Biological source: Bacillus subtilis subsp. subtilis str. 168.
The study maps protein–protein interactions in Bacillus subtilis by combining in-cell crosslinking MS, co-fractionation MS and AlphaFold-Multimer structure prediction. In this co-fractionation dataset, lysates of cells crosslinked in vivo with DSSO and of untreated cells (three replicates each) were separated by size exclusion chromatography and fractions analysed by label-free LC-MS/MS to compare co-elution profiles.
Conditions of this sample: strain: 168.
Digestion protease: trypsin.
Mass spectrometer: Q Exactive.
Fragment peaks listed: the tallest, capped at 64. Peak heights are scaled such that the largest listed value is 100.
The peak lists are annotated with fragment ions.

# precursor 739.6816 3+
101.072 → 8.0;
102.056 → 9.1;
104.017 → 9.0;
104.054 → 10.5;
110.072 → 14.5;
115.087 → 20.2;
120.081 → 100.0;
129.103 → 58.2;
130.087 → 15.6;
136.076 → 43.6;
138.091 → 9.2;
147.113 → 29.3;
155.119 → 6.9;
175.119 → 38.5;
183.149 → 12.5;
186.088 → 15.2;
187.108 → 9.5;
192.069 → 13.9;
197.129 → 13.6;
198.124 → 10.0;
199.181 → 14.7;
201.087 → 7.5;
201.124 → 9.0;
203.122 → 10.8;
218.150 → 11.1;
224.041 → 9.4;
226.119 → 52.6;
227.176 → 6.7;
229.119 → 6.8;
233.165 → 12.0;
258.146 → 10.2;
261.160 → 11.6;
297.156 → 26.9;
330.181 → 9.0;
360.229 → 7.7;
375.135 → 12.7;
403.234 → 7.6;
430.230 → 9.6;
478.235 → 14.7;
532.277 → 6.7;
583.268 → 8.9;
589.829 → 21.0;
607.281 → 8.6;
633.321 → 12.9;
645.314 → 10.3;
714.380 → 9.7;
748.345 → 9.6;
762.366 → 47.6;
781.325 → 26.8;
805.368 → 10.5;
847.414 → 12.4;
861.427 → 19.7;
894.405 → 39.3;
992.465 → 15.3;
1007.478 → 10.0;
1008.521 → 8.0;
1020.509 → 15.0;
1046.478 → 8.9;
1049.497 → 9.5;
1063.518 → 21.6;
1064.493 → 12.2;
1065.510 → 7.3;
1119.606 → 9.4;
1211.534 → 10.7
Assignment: no peptide assigned
Measured neutral mass: 2216.023 Da